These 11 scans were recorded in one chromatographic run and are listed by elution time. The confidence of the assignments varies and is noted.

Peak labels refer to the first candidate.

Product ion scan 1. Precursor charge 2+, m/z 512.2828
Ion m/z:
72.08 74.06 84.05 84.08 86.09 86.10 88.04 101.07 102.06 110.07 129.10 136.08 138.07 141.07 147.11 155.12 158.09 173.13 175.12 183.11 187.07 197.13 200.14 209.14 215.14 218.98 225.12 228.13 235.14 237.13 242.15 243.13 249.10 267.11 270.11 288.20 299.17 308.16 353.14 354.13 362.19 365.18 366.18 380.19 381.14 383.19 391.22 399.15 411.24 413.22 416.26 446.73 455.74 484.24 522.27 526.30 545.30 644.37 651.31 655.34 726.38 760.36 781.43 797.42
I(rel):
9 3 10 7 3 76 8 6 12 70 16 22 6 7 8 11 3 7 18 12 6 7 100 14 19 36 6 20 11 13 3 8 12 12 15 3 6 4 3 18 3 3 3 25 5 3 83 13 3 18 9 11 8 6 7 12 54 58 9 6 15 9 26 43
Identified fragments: 72.08 (Imm-V); 84.05 (Imm-E-H2O); 86.10 (Imm-L/I); 101.07 (Imm-Q); 102.06 (Imm-E); 110.07 (Imm-H); 158.09 (y1-NH3); 175.12 (y1); 209.14 (internal HV-CO); 215.14 (a2); 225.12 (b2-H2O); 237.13 (internal HV); 242.15 (internal QL); 243.13 (b2); 249.10 (internal EH-H2O); 267.11 (internal EH); 288.20 (y2); 362.19 (b3-H2O); 366.18 (internal EHV); 380.19 (b3); 391.22 (y6 2+); 416.26 (y3); 446.73 (y7-H2O 2+); 455.74 (y7 2+); 545.30 (y4); 644.37 (y5); 781.43 (y6)
Assignment: LEHVQ[Deamidated]QLR
Confidence: 0.95
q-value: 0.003

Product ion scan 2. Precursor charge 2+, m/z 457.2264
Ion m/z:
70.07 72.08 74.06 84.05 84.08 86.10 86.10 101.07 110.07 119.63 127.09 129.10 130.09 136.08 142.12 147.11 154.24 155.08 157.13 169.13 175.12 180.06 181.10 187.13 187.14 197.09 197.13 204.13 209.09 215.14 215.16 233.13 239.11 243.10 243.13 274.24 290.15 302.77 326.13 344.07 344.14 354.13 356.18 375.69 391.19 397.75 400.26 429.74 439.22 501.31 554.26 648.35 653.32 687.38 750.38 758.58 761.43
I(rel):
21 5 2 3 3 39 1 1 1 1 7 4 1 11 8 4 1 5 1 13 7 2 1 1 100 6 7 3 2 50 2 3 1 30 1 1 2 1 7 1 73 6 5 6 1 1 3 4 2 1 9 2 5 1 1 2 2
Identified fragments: 70.07 (Imm-P); 72.08 (Imm-V); 74.06 (Imm-T); 136.08 (Imm-Y); 175.12 (y1); 233.13 (a2); 290.15 (y2); 375.69 (y6 2+); 391.19 (y3); 554.26 (y4); 653.32 (y5); 750.38 (y6)
Assignment: YPVYTN[Deamidated]R
Confidence: 0.90
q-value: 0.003

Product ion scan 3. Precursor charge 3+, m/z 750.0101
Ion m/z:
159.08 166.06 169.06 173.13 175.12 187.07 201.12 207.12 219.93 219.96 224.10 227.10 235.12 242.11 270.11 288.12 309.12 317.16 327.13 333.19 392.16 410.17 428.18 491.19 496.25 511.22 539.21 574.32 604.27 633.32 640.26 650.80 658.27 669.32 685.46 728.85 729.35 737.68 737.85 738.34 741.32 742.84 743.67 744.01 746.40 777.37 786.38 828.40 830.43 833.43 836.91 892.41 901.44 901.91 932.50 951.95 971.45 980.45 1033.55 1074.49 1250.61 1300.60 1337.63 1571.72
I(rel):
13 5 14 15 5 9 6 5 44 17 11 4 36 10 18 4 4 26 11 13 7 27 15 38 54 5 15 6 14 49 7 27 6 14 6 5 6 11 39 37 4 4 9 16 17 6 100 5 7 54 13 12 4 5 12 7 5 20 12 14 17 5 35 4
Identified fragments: 159.08 (a2); 169.06 (b2-H2O); 173.13 (internal TV-CO); 175.12 (y1); 187.07 (b2); 201.12 (internal TV); 207.12 (internal PH-CO); 235.12 (internal PH); 270.11 (b3-H2O); 288.12 (b3); 317.16 (y5 2+); 327.13 (b4-H2O); 333.19 (y3); 428.18 (b5-H2O); 496.25 (y4); 633.32 (y5); 658.27 (b13 2+); 669.32 (y12 2+); 728.85 (y13-H2O 2+); 729.35 (y13-NH3 2+); 737.85 (y13 2+); 743.67 (precursor-H2O 3+); 744.01 (precursor-NH3 3+); 746.40 (y6); 777.37 (y14-H2O 2+); 786.38 (y14 2+); 828.40 (y15-NH3 2+); 833.43 (y7); 836.91 (y15 2+); 892.41 (y16-H2O 2+); 901.44 (y16 2+); 932.50 (y8); 951.95 (y17 2+); 971.45 (y18-H2O 2+); 980.45 (y18 2+); 1033.55 (y9); 1250.61 (y11); 1337.63 (y12)
Assignment: EGTGTETPHSGC[Carbamidomethyl]TVSLHYTGR picked at isotope +1
Confidence: 0.99
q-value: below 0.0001

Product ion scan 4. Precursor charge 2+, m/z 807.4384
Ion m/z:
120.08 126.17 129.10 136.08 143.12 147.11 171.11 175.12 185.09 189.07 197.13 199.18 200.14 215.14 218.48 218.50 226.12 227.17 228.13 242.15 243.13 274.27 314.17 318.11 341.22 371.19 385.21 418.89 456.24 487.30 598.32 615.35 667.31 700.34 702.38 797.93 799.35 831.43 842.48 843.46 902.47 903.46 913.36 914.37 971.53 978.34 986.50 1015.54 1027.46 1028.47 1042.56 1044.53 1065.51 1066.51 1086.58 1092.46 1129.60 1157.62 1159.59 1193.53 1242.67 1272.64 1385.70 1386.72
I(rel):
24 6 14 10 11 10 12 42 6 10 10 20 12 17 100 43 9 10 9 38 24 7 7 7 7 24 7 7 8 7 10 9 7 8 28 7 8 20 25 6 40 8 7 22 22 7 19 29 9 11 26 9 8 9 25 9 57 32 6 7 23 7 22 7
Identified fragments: 175.12 (y1); 215.14 (a2); 243.13 (b2); 371.19 (b3); 487.30 (y4); 598.32 (y5-NH3); 615.35 (y5); 797.93 (precursor-H2O 2+); 842.48 (y7); 971.53 (y8); 1042.56 (y9); 1129.60 (y10); 1242.67 (y11)
Assignment: LEQLSAENLQLQAR picked at isotope +1
Confidence: 0.99
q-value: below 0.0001

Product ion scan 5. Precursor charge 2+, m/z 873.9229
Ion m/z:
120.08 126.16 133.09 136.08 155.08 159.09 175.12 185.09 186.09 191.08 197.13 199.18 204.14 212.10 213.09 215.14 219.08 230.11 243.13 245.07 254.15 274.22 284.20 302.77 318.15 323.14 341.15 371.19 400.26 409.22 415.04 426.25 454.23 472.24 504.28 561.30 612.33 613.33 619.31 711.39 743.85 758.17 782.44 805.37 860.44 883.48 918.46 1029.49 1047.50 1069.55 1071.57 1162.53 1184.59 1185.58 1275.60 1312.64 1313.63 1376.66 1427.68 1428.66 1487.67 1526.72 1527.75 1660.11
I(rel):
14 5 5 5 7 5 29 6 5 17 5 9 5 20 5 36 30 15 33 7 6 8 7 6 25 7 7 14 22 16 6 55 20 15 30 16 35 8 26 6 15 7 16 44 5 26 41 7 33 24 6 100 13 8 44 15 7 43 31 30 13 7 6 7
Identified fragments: 175.12 (y1); 212.10 (internal QT-H2O); 215.14 (a2); 230.11 (internal QT); 243.13 (b2); 371.19 (b3); 454.23 (b4-H2O); 472.24 (b4); 504.28 (y4); 619.31 (y5); 805.37 (y6); 918.46 (y7); 1029.49 (y8-H2O); 1047.50 (y8); 1162.53 (y9); 1275.60 (y10); 1376.66 (y11)
Assignment: LEQTLDELE[Carbamidomethyl]DSLER
Confidence: 0.75

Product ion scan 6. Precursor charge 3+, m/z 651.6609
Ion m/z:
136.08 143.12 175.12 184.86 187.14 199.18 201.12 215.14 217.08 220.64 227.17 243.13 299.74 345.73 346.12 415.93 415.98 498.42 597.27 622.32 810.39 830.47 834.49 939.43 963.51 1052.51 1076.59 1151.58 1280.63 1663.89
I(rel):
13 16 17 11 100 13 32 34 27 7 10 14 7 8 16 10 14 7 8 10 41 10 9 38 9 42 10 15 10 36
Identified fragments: 175.12 (y1); 187.14 (a2); 215.14 (b2); 217.08 (internal TD); 243.13 (internal EL); 346.12 (internal TDE); 622.32 (y4); 810.39 (y6); 939.43 (y7); 1052.51 (y8); 1151.58 (y9); 1280.63 (y10)
Assignment: TLTDELEVIEGMK[Carbamidomethyl]FDR
Confidence: 0.70

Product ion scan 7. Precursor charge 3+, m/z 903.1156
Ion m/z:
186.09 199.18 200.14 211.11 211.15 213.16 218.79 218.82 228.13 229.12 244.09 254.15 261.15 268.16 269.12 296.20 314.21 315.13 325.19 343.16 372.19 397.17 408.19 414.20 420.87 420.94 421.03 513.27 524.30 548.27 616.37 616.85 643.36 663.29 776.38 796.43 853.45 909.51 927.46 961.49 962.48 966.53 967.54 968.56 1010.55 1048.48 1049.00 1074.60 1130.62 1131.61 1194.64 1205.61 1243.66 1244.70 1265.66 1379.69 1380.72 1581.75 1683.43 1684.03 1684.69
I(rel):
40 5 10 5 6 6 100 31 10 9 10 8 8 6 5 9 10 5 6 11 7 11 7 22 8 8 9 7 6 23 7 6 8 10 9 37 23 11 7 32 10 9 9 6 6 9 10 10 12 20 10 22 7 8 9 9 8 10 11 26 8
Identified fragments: 186.09 (b2); 261.15 (y2); 315.13 (internal DQA); 343.16 (internal NLD); 372.19 (y3-H2O); 397.17 (b4-NH3); 414.20 (b4); 513.27 (b5); 548.27 (y5); 663.29 (y6); 776.38 (y7); 961.49 (y8); 1581.75 (y13)
Assignment: ANLDVVDQASIDNFMIK[Carbamidomethyl]LDGTENK
Confidence: 0.40

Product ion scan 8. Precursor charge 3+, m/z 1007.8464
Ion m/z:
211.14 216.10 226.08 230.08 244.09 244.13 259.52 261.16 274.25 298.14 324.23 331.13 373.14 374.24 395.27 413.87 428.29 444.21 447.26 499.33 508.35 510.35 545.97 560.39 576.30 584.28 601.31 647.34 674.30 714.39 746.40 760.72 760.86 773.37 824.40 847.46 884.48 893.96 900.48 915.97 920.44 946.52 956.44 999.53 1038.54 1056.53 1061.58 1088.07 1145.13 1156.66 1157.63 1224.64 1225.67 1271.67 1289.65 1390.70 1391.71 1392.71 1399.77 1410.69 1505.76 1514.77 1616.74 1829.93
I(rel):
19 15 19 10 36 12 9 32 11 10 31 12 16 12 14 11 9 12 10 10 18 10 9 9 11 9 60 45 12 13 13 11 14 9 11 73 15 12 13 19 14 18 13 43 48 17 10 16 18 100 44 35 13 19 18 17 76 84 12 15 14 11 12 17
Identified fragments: 244.13 (y2-NH3); 261.16 (y2); 298.14 (b3-NH3); 373.14 (internal NEE); 374.24 (y3); 444.21 (b4); 576.30 (y5); 647.34 (y6); 746.40 (y7); 847.46 (y8); 946.52 (y9); 1038.54 (y19 2+); 1088.07 (y20 2+); 1156.66 (y11); 1224.64 (y22 2+); 1271.67 (y12); 1399.77 (y13); 1410.69 (y25 2+); 1829.93 (y17)
Assignment: SLNEEC[Carbamidomethyl]LVFVSEVDKDPLVTVASDINK picked at isotope +1
Confidence: 0.99
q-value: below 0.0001

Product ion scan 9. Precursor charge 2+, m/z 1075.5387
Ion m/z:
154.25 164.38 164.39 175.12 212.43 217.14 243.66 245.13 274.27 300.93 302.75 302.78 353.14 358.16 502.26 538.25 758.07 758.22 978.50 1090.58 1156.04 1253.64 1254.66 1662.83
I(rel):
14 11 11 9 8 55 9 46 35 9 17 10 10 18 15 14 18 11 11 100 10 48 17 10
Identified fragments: 217.14 (a2); 245.13 (b2); 358.16 (internal LED); 538.25 (y4); 1090.58 (y10); 1253.64 (y11); 1662.83 (y14)
Assignment: MILEDFFYPAGTLIDFEK picked at isotope +1
Confidence: 0.90
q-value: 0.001

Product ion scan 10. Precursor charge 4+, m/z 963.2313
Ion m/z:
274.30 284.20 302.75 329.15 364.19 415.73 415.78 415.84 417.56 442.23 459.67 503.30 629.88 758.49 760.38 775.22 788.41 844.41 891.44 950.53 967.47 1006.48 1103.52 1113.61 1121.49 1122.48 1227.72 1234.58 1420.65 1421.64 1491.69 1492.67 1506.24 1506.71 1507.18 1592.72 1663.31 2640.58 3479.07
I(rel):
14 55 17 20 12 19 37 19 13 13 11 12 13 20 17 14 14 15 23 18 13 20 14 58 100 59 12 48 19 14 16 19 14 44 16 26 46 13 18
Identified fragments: 284.20 (b3); 329.15 (internal EQA); 442.23 (internal LEQA); 503.30 (y4); 760.38 (y6); 844.41 (y14-H2O 2+); 891.44 (y7); 1006.48 (y8); 1121.49 (y9); 1234.58 (y10); 1420.65 (y11); 1491.69 (y12); 1592.72 (y13)
Assignment: LGILEQALPLSEHFADSHQGLTAWLDDMEQQISR picked at isotope +1
Confidence: 0.85
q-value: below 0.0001

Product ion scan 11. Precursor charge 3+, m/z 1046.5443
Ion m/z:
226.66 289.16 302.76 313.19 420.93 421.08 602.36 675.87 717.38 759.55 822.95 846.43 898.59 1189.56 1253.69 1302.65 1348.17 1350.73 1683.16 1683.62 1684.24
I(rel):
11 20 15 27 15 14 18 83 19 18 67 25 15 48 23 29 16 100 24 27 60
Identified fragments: 313.19 (b3); 602.36 (y5); 717.38 (y6); 846.43 (y7); 1189.56 (y10); 1302.65 (y11)
Assignment: LAQIGDIVQMLHN[Deamidated]SSLLIDDIEDNSILR picked at isotope +1
Confidence: 0.45
Not ruled out: LAQIGDIVQ[Deamidated]MLHNSSLLIDDIEDNSILR picked at isotope +1 - 0.10

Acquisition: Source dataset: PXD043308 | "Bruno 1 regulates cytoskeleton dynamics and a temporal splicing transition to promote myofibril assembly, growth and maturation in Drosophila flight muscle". The sample derives from Drosophila melanogaster. Dissected flight muscle (30 flies per sample) processed with iST kit (trypsin); peptides separated on 25 cm C18 nanoLC column, 100 min gradient; Q Exactive HF, data-dependent top-10 acquisition, label-free. Sample details: material: flight muscle. Digestion: trypsin. The spectra come from Q Exactive HF, and fragmentation was by HCD.